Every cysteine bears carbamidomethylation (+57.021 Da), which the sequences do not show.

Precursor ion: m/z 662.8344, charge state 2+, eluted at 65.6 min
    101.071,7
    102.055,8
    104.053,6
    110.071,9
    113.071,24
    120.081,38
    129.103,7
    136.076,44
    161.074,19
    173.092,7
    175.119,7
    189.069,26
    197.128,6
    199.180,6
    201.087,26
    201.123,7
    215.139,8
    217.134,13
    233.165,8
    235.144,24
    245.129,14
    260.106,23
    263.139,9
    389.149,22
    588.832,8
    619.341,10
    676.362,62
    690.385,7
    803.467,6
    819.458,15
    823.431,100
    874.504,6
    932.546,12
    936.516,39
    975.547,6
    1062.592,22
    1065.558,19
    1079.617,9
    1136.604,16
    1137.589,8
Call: GMAEIFGTELTR - near certain
Modified residues: none
Chemical formula: C57H93N15O19S
Precursor error: +3.7 ppm
Matched intensity: 62%
Source protein: Polyribonucleotide 5'-hydroxyl-kinase Clp1 (CLP1, Q92989)
Position in protein: 40-51
Protein's organism: Homo sapiens
Observed mass: 1323.654 Da
Peak annotations: {"y1": 175.119, "y5": 619.341, "y6": 676.362, "y7": 823.431, "y8": 936.516, "y9": 1065.558, "y10": 1136.604, "b2": 189.069, "b3": 260.106, "b4": 389.149, "a2": 161.074, "AE-CO internal": 173.092, "LT-H2O internal": 197.128, "AE internal": 201.087, "LT internal": 215.139, "immonium E": 102.055, "immonium M": 104.053, "immonium F": 120.081}

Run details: Sample: Homo sapiens. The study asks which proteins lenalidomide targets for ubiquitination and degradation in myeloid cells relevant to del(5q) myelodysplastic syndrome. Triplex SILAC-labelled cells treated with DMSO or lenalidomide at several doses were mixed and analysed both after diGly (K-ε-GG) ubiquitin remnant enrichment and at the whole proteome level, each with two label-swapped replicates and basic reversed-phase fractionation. Recorded for this sample: extract: diGly (K-epsilon-GG) ubiquitin remnant enrichment; method: triplex SILAC (light/medium/heavy), basic reversed-phase fractionation, Q Exactive; silac mix: light DMSO, medium lenalidomide 1 uM, heavy lenalidomide 10 uM; fraction: 5. Fragmented using HCD.